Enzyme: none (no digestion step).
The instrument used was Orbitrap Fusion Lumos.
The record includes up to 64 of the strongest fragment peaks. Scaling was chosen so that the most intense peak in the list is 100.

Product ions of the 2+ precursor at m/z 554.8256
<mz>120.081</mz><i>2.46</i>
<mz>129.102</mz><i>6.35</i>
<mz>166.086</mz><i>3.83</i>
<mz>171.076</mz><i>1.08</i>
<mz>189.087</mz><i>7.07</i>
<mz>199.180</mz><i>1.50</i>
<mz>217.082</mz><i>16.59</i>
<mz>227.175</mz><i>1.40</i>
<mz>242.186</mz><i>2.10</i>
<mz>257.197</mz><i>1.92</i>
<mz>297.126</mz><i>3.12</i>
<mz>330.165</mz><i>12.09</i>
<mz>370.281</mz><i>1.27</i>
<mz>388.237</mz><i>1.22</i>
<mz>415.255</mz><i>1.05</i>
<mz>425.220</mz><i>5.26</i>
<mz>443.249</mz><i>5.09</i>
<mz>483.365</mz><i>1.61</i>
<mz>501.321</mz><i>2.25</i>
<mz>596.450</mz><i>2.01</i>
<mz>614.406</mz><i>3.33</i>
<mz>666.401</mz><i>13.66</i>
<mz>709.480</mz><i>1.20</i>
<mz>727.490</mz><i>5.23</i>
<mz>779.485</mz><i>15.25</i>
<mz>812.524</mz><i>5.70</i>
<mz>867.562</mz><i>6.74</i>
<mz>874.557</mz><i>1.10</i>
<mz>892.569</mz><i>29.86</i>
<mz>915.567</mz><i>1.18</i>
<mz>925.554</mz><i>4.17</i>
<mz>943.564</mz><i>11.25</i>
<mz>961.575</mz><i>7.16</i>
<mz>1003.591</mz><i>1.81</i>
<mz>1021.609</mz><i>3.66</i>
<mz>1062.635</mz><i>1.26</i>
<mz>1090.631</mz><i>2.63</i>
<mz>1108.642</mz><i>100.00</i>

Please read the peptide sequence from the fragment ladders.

The precursor ion (m/z 554.8256, charge 2+) has a neutral mass of 1107.637 Da.

y ladder, starting at 19.018 for water plus a proton, read from the C-terminus:
y1 166.086: +147.068 = F
y2 297.126: +131.040 = M
y3 425.220: +128.094 = K
y5 666.401: +241.181 = a gap that may be K + L/I (this step gives no order)
y6 779.485: +113.084 = L/I
y7 892.569: +113.084 = L/I
y8 1021.609: +129.040 = E
From the last y ion to the intact peptide (MH+): 87.03 = S

b series, read from the N-terminus, starting from a proton (1.007):
b2 217.082: +216.075 = a gap that may be C + L/I, or D + T, or E + S (this step gives no order)
b3 330.165: +113.083 = L/I
b4 443.249: +113.084 = L/I
b ion 812.524: +369.275 = a gap (residues unknown)
b ion 943.564: +131.040 = M
From the final b ion to the full peptide (MH+, water subtracted): 147.07 = F

Together the steps give SELL{241.181}KMF, with each open stretch written as its mass. L is written for L/I.

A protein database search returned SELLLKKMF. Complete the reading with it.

LK weighs 241.179, for the gap of 241.181.
Calculated mass 1107.636 Da; observed 1107.637 Da.

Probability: 0.99
Fragment ions: 1108.64 prec | 892.57 y7 | 217.08 b2 | 779.49 y6 | 666.40 y5 | 330.17 b3 | 943.56 b8 | 189.09 a2 | 812.52 b7 | 425.22 y3 | 443.25 b4 | 925.55 b8-H2O | 166.09 y1 | 1021.61 y8 | 297.13 y2 | 120.08 Imm-F | 501.32 internal-LKKM | 242.19 internal-LK | 257.20 internal-KK | 483.37 internal-LLKK | 199.18 internal-LL-CO | 227.18 internal-LL | 370.28 internal-LKK | 388.24 internal-KKM | 915.57 a8 | 415.26 a4